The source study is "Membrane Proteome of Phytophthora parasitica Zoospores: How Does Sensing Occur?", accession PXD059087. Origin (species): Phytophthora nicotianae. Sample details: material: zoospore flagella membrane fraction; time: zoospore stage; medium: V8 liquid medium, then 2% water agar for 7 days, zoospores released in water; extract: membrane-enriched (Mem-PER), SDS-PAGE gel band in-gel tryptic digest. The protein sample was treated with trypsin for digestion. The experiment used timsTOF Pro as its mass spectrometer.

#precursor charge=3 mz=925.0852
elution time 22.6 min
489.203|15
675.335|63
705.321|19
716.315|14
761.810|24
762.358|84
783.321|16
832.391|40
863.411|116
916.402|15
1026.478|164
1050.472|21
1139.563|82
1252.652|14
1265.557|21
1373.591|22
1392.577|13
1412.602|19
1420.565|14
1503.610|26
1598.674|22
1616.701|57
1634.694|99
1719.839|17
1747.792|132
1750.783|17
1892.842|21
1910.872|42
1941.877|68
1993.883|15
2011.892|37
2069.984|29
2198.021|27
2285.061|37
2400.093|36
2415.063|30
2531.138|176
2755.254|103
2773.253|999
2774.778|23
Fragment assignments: precursor = 2773.253 | y23 = 2531.138 | y10 = 1026.478 | b15 = 1747.792 | y9 = 863.411 | b14 = 1634.694 | y8 = 762.358 | y11 = 1139.563 | y18 = 1941.877 | y7 = 675.335 | b14-H2O = 1616.701 | b16 = 1910.872 | b7 = 832.391 | b17 = 2011.892 | y21 = 2285.061 | y22 = 2400.093 | b22 = 2415.063 | y19 = 2069.984 | y20 = 2198.021 | b13-H2O = 1503.610 | b16-H2O = 1892.842 | b23++ = 1265.557 | b17-H2O = 1993.883 | b4 = 489.203 | y12 = 1252.652 | b12 = 1420.565 | a12 = 1392.577
Sequences that fit:
- EIMDSQKPGNC(+57.02)C(+57.02)TLIYTSGTTGDPK (prob. 0.99)
Modifications: carbamidomethylation on C11 and carbamidomethylation on C12; Formula: C114H185N31O43S3; Precursor neutral mass: 2772.234 Da; Residues whose order the peaks leave open: E1-I2, P8-C12, G19-G22, P24-K25